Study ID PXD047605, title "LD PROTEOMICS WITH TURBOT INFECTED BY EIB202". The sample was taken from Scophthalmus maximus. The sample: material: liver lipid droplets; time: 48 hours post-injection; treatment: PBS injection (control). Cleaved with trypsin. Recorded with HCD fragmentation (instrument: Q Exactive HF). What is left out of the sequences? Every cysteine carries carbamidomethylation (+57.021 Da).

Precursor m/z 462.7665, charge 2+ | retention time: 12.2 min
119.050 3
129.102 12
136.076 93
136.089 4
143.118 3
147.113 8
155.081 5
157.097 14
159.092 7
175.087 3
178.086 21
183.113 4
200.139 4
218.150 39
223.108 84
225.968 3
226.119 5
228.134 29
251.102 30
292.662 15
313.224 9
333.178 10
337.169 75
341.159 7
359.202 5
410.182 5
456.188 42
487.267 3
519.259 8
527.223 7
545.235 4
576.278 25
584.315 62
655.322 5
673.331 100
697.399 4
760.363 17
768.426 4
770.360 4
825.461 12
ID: VGALPQPSR
Confidence: 99%
Theoretical neutral mass: 923.5189 Da | Error: -0.5 ppm | Backbone bonds with an ion: 6 of 8 | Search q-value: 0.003 | Neutral mass: 923.518 Da | Residues the ladder does not order: P7-R9
Annotation:
- y3+, 359.20
- y4+, 487.27
- y5+, 584.32
- y5++, 292.66
- y6+, 697.40
- y8+, 825.46
- b2+, 157.10
- b3+, 228.13
- a2+, 129.10
- a3+, 200.14